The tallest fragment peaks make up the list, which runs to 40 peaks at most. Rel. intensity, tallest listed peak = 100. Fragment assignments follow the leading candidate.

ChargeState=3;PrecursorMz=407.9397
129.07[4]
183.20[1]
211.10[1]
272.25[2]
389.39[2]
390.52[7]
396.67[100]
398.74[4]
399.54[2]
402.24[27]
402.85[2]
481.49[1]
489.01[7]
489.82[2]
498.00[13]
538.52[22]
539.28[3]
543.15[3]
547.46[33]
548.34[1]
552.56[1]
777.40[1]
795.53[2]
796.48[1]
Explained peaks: no assignments
Leading candidate: none found
Measured neutral mass: 1220.797 Da

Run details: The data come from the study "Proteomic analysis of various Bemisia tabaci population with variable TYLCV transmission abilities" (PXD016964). Sample source (organism): Bemisia tabaci. Sample conditions: material: whole adult insects; medium: cotton seedlings. Protein digestion was performed with trypsin. Data were collected on LTQ Orbitrap Velos. The fragment scans are low resolution (about ±0.5 m/z).